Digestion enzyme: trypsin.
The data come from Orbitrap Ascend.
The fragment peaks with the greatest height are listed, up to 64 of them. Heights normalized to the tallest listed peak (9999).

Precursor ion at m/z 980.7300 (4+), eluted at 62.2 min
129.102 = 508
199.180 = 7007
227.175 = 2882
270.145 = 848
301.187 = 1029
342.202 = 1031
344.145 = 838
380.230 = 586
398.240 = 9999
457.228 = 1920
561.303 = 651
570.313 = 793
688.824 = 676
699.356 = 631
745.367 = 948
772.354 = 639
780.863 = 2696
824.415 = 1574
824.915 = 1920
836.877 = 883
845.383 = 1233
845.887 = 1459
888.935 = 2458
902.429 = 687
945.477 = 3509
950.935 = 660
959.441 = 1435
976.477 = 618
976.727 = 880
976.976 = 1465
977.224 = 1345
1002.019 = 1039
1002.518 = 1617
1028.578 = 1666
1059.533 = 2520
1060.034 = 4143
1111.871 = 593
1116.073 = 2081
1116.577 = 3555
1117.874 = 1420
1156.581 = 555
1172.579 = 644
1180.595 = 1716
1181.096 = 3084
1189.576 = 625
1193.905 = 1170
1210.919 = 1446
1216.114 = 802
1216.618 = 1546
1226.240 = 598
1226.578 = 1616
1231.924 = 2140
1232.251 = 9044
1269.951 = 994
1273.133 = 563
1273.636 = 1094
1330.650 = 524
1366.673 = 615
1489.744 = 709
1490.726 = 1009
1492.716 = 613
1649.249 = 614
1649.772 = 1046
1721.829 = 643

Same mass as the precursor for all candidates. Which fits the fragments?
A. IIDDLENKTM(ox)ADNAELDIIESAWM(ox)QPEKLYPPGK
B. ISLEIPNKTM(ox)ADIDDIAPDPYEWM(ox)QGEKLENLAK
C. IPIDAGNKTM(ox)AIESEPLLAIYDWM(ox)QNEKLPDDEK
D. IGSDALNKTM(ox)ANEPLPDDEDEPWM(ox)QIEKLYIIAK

Select A (IIDDLENKTM(ox)ADNAELDIIESAWM(ox)QPEKLYPPGK).

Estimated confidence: high
Peaks accounted for:
* 129.10 = y1-H2O
* 199.18 = a2
* 227.18 = b2
* 301.19 = y3
* 342.20 = b3
* 344.15 = internal IDD
* 380.23 = y4-H2O
* 398.24 = y4
* 457.23 = b4
* 561.30 = y5
* 570.31 = b5
* 699.36 = b6
* 772.35 = b14-NH3(2+)
* 780.86 = b14(2+)
* 824.42 = y14(2+)
* 824.92 = y14(2+)+i
* 836.88 = b15-NH3(2+)
* 845.38 = b15(2+)
* 845.89 = b15(2+)+i
* 888.94 = y15(2+)
* 945.48 = y16(2+)
* 950.94 = b17-NH3(2+)
* 959.44 = b17(2+)
* 976.48 = precursor-NH3(4+)
* 976.73 = precursor-NH3(4+)+i
* 976.98 = precursor-NH3(4+)+2i
* 977.22 = precursor-NH3(4+)+3i
* 1002.02 = y17(2+)
* 1002.52 = y17(2+)+i
* 1028.58 = y9
* 1059.53 = y18(2+)
* 1060.03 = y18(2+)+i
* 1116.07 = y19(2+)
* 1116.58 = y19(2+)+i
* 1180.60 = y20(2+)
* 1181.10 = y20(2+)+i
* 1189.58 = b10
* 1216.11 = y21(2+)
* 1216.62 = y21(2+)+i
* 1231.92 = y32(3+)
* 1232.25 = y32(3+)+i
* 1273.13 = y22(2+)
* 1273.64 = y22(2+)+i
* 1330.65 = y23(2+)
* 1489.74 = y12